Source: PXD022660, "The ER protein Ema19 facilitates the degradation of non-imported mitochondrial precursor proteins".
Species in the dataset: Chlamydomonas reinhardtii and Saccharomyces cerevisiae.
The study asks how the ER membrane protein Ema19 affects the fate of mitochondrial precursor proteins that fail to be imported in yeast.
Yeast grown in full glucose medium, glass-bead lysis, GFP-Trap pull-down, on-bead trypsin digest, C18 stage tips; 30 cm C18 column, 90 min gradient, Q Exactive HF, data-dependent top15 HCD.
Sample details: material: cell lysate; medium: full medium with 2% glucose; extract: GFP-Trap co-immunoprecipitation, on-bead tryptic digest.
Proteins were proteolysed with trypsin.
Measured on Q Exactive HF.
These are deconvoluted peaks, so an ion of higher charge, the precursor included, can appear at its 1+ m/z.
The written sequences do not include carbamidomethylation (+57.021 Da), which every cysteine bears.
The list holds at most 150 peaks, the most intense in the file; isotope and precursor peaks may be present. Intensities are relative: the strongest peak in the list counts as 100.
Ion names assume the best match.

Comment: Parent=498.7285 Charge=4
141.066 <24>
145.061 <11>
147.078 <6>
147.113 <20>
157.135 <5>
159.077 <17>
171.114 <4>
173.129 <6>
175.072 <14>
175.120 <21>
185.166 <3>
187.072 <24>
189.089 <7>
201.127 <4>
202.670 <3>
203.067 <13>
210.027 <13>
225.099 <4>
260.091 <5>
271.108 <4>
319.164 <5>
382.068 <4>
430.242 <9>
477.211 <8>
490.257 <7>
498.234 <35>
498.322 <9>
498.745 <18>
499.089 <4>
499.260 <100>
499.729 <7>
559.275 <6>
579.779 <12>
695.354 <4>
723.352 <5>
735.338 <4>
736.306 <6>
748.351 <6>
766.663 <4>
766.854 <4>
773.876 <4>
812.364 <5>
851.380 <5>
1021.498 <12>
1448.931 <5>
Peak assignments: 147.113: y(1), 319.164: y(3), 1021.498: y(10), 579.779: y(11)++, 723.352: y(14)++, 773.876: y(15)++, 187.072: b(2), 851.380: y(17)-NH3++, 477.211: b(10)-H2O++, 159.077: a(2), 260.091: int(DSG)
Sequence: ADSGDTSSIHSSANNTKGDK
P(correct): 0.90
Mods: none | Molecular formula: C77H126N26O36 | Calculated monoisotopic mass: 1990.8828 Da | Intensity explained: 24% | Backbone bonds with an ion: 7 of 19 | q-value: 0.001 | Source protein: Vacuolar protein sorting-associated protein 74 (VPS74, Q06385) | Location: 12-31 | Protein's organism: Saccharomyces cerevisiae | Precursor neutral mass: 1990.885 Da | Residues whose order the peaks leave open: A1-D2, S3-D5, S7-I9, S11-K17, G18-D19